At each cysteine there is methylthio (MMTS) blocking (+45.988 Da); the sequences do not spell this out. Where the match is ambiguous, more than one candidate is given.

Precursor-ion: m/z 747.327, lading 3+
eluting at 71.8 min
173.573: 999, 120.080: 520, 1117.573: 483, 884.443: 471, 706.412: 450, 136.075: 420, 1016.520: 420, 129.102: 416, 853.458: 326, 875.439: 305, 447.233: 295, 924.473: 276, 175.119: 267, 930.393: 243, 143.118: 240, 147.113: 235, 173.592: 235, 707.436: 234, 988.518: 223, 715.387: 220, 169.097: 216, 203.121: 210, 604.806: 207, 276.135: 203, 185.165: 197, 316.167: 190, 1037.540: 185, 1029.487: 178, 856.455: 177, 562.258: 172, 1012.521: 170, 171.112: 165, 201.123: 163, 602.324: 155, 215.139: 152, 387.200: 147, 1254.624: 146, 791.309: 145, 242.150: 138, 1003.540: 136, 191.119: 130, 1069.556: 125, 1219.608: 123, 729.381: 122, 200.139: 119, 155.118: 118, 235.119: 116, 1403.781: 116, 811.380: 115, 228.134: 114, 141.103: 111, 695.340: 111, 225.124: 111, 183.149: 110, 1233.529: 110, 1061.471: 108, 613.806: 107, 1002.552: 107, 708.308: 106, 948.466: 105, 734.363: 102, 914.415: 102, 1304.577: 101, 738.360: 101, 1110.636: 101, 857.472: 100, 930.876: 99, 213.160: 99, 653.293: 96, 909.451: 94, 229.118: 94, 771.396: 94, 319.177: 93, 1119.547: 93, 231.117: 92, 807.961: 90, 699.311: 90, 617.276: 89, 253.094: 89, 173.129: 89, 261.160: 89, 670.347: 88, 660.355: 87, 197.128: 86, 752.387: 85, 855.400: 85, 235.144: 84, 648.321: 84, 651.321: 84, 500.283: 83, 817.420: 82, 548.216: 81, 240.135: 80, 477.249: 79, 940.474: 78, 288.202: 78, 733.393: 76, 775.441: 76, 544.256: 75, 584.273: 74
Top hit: VIPAFMCQAGDFTNHN[+0.9840]GTGGR
ID confidence: high
Mods: deamidation on N16
Chemical formula: C94H142N28O30S3
Monoisotopic mass: 2238.9609 Da
Matched intensity: 15%
Bond coverage: 10 of 20
Source protein: Peptidyl-prolyl cis-trans isomerase F, mitochondrial (Ppif, Q99KR7)
Residues: 97-117
Neutral mass: 2238.959 Da
Order taken from the database: V1-I2, P3-M6, C7-Q8, G10-D11, T13-N14, G17-G20
Interpreted peaks: {"F immonium": 120.080, "y1": 175.119, "a2": 185.165, "b2": 213.160, "y5": 447.233, "y6-18": 544.256, "y6": 562.258, "y12(2+)": 617.276, "y7": 699.311, "y14-17(2+)": 708.308, "y15(2+)": 791.309, "y9": 914.415, "y10": 1061.471, "y12": 1233.529, "y13": 1304.577}

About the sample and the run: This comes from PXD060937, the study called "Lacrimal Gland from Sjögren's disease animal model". The sample material stems from Mus musculus. Sample conditions: material: lacrimal gland; strain: BALB/c; health: healthy control; time: 38 weeks of age; extract: urea lysate, S-Trap tryptic digest. enzyme=trypsin. Instrument = Orbitrap Fusion ETD; fragmentation = HCD.